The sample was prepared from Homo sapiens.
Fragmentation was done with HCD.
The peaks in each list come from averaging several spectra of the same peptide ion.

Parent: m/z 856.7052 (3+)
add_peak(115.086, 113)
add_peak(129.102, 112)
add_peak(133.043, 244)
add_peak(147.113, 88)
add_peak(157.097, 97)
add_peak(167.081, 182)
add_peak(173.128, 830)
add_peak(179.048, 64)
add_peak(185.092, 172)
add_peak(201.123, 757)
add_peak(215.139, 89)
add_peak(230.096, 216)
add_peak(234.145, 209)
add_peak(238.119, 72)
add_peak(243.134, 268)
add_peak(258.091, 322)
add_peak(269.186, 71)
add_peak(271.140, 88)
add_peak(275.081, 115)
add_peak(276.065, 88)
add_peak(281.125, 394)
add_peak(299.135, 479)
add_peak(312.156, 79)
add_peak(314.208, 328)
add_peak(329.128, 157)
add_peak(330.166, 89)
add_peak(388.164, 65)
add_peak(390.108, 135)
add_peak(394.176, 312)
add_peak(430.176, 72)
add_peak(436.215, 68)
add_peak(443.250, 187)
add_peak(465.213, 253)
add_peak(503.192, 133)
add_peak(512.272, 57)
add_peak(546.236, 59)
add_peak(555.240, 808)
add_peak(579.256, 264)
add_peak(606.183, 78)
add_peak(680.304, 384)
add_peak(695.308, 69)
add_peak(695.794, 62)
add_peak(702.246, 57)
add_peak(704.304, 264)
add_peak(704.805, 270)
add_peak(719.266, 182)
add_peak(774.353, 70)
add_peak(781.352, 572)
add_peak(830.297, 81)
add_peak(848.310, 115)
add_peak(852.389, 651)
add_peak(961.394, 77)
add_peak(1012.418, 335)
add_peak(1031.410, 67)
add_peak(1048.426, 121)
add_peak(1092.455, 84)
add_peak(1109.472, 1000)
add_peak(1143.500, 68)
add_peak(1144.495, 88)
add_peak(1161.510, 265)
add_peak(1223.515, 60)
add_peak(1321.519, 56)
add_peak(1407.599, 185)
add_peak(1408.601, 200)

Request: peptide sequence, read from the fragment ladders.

The precursor has m/z 856.7052 and charge 3+, which gives a neutral mass of 2567.094 Da.

From the C-terminus, the y series, with water plus one proton (19.018) as its origin:
y1 147.113: +128.095 = K
y2 234.145: +87.032 = S
y? 394.176: +160.031 = a gap, perhaps C + G
y? 465.213: +71.037 = A
y? 579.256: +114.043 = N
y? 680.304: +101.048 = T
y? 781.352: +101.048 = T
y? 852.389: +71.037 = A
y? 1012.418: +160.029 = a gap, perhaps C + G
y? 1109.472: +97.054 = P
y? 1223.515: +114.043 = N
y? 1407.599: +184.084 = a gap, perhaps P + S
How far from the last y ion to MH+? 1160.50 = a gap, left open

b ladder as read from the N-terminus, with a proton (1.007) as the base:
b2 201.123: +200.116 = a gap, perhaps L/I + S, or T + V
b3 314.208: +113.085 = L/I
b4 443.250: +129.042 = E
b? 774.353: +331.103 = a gap, left open
b? 1048.426: +274.073 = a gap, left open
b? 1161.510: +113.084 = L/I

Combined: [200.116 Da]LE[331.103 Da][274.073 Da]L[184.084 Da]NP[160.029 Da]ATTNA[160.031 Da]SK. These steps give only the mass of each gap. L is written for L/I.

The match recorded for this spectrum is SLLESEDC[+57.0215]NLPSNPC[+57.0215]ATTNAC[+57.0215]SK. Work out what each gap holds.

200.116 Da is SL, whose residues add up to 200.116.
331.103 Da is SED, whose residues add up to 331.102.
274.073 Da is C[+57.0215]N, whose residues add up to 274.074.
184.084 Da is PS, whose residues add up to 184.085.
160.029 Da is C[+57.0215], whose residues add up to 160.031.
160.031 Da is C[+57.0215], whose residues add up to 160.031.
Whole peptide: calculated 2567.094 Da, measured 2567.094.

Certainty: 99%
Annotation:
- y1-H2O, 129.102
- imm C(cam), 133.043
- y1, 147.113
- int PS-CO, 157.097
- int PS-H2O, 167.081
- a2, 173.128
- int PS, 185.092
- b2, 201.123
- int LE-CO, 215.139
- int PC[+57.0215]-CO, 230.096
- y2, 234.145
- int LE, 243.134
- int PC[+57.0215], 258.091
- int C[+57.0215]N, 275.081
- int DC[+57.0215], 276.065
- y5-H2O²⁺, 281.125
- int PSN, 299.135
- int LES-H2O, 312.156
- b3, 314.208
- int PC[+57.0215]A, 329.128
- int LES, 330.166
- int C[+57.0215]NL, 388.164
- int DC[+57.0215]N, 390.108
- y3, 394.176
- int PC[+57.0215]AT, 430.176
- b4, 443.250
- y4, 465.213
- int DC[+57.0215]NL, 503.192
- b5-H2O, 512.272
- y10-H2O²⁺, 546.236
- y10²⁺, 555.240
- y5, 579.256
- y6, 680.304
- y13-NH3²⁺, 695.794
- y13²⁺, 704.304
- y13²⁺+i, 704.805
- b7, 774.353
- y7, 781.352
- y8, 852.389
- y9, 1012.418
- b9, 1048.426
- y10-NH3, 1092.455
- y10, 1109.472
- b10-H2O, 1143.500
- b10-H2O+i, 1144.495
- b10, 1161.510
- y11, 1223.515
- y13, 1407.599
- y13+i, 1408.601